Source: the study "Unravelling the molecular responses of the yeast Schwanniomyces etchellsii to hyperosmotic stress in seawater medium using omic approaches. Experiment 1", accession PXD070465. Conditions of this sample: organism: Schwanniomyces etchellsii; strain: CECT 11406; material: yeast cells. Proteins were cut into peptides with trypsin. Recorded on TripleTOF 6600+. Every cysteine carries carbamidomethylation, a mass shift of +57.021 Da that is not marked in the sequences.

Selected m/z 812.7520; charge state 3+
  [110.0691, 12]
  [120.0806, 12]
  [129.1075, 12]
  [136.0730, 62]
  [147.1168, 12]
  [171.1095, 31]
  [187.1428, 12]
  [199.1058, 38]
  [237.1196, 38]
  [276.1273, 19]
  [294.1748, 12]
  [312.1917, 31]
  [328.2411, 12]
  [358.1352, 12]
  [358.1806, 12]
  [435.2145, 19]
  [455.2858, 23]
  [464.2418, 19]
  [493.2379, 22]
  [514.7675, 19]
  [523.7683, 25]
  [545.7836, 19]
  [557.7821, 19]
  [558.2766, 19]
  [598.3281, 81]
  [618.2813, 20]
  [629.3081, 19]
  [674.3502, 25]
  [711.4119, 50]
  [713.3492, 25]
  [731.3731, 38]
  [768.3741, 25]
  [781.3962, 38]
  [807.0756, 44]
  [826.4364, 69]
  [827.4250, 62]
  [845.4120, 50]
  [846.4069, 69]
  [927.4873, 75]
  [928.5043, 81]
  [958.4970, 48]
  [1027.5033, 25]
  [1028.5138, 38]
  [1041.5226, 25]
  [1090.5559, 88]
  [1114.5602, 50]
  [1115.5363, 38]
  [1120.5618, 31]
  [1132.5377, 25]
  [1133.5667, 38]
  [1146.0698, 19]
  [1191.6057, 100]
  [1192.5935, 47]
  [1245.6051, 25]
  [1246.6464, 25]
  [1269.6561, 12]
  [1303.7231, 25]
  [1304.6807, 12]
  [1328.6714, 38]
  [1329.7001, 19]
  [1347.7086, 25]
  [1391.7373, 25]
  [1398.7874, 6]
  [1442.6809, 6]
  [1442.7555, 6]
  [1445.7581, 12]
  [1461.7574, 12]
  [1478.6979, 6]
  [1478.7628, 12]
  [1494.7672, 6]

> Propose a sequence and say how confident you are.
TPIGSFQGGLSSLTYTDLGSHAVK
Certainty: very strong, 99%
Other contenders: nothing close

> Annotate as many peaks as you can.
110.0691: H immonium, 120.0806: F immonium, 136.0730: Y immonium, 171.1095: a2, 199.1058: b2, 312.1917: b3, 464.2418: y9^2, 545.7836: y10^2, 598.3281: y6, 711.4119: y7, 713.3492: b7-H2O, 731.3731: b7, 807.0756: p-NH3^3, 826.4364: y8, 845.4120: b9, 927.4873: y9, 958.4970: b10, 1027.5033: b11-H2O, 1028.5138: b11-NH3, 1090.5559: y10, 1114.5602: b12-H2O, 1115.5363: b12-NH3, 1191.6057: y11, 1304.6807: y12, 1328.6714: b14-H2O, 1391.7373: y13, 1478.7628: y14

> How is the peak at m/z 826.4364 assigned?
The peak at m/z 826.4364 is y8: the last 8 residues (DLGSHAVK), charge 1+.

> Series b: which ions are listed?
b2, b3, b7, b9 and b10.